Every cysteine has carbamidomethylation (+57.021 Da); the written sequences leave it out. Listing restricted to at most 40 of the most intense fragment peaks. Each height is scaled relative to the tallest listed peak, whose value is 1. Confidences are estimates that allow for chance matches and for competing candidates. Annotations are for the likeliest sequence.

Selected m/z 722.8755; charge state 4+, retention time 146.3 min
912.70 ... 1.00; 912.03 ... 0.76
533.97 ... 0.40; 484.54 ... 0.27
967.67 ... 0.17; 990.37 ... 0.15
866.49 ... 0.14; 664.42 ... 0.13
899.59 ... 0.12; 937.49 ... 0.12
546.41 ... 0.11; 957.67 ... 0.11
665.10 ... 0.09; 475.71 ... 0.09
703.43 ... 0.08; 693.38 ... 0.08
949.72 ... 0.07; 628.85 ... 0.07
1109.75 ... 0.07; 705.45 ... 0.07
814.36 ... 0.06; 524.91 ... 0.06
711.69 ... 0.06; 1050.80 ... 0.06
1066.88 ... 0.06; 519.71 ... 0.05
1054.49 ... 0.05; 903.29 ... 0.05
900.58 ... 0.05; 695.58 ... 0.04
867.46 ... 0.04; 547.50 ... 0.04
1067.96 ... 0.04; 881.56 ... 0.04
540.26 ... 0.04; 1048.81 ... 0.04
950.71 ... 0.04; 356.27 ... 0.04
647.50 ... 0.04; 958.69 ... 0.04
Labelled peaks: y4 540.26, y5 +Y 703.43, y6 +Y 866.49, y7 +A 937.49, y16++ 912.03, y18++ +GV 990.37, b7 711.69, b10 +AQG 967.67, b10++ 484.54, b11 +V 1066.88, b11++ 533.97, b10-H2O 949.72, b11-H2O 1048.81, y6 13C 867.46, b11 13C 1067.96
Peptide call: QVISLAVAQGVPVPSFSSALAYYDSYR
Posterior probability: 90%
Mods: none
Chemical formula: C133H202N32O40
Calculated monoisotopic mass: 2887.4756 Da
Error: -0.9 ppm
Cleavages seen: 8 of 26
From protein: 6-phosphogluconate dehydrogenase, NADP(+)-dependent, decarboxylating (gndA, P80859)
Protein positions: 407-433
Organism: Bacillus subtilis
Order not fixed by the main ion series: Q1-V7, A8-Q9, P12-L20, D24-R27

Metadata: Sample source (organism): Bacillus subtilis subsp. subtilis str. 168. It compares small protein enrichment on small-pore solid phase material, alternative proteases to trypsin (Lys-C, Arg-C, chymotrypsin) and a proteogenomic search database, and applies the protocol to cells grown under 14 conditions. Experimental condition: strain: 168 trp+; material: cells; extract: trypsin digest; method: LTQ Orbitrap Elite, CID. The proteins had been digested by trypsin. Dissociation method: CID. Fragments were measured at unit resolution, so match them within 0.5 m/z.